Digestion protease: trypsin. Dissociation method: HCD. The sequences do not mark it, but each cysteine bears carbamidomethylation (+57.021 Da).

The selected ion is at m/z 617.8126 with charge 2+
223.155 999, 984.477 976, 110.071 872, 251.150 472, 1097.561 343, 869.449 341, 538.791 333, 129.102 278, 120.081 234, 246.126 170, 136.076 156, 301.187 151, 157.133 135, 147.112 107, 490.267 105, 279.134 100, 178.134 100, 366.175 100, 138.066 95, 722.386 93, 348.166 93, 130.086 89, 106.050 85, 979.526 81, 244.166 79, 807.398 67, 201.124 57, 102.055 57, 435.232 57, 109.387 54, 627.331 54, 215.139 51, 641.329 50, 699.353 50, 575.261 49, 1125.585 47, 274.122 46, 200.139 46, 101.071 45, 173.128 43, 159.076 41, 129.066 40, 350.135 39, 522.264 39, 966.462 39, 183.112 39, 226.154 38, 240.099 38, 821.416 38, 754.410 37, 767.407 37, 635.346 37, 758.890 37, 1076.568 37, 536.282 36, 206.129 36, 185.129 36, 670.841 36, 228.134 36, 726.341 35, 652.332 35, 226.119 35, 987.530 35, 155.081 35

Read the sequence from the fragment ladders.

The precursor has m/z 617.8126 and charge 2+, which gives a neutral mass of 1233.611 Da.

y ladder from the C-terminus, baseline water + proton = 19.018:
y2 279.134: +260.116 = perhaps L/I + M(+15.99), or P + Y (order unknown)
y4 522.264: +243.130 = perhaps D + K, or R + S (order unknown)
y5 635.346: +113.082 = L/I
y6 722.386: +87.040 = S
y8 984.477: +262.091 = perhaps D + F, or M + M (order unknown)
y9 1097.561: +113.084 = L/I
Delta (MH+ - last y): 137.06 = H

From a start of one proton (1.007), the b ions read from the N-terminal end:
b2 251.150: +250.143 = perhaps H + L/I (order unknown)
b3 366.175: +115.025 = D
b ion 869.449: +503.274 = a gap that this step does not resolve
From the final b ion to the full peptide (MH+, water subtracted): 347.16 = a gap that this step does not resolve

The complement of y 722.386 lies 147.06 from b 366.175: F
The complement of y 522.264 lies 156.09 from b 869.449: R
The complement of y 279.134 lies 87.04 from b 869.449: S

Partial sequence: HLDFSLRS[gap 260.116]. Read L as L or I.

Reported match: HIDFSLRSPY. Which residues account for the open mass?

The gap of 260.116 is PY, calculated 260.116.
The peptide's calculated mass is 1233.614 Da.

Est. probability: 99%
Peaks accounted for:
110.071 → imm(H)
120.081 → imm(F)
136.076 → imm(Y)
173.128 → internal-SL-CO
183.112 → internal-SL-H2O
201.124 → internal-SL
223.155 → a2
251.150 → b2
279.134 → y2
348.166 → b3-H2O
350.135 → internal-DFS
366.175 → b3
435.232 → b7^2
522.264 → y4
635.346 → y5
722.386 → y6
869.449 → b7
966.462 → y8-H2O
984.477 → y8
1097.561 → y9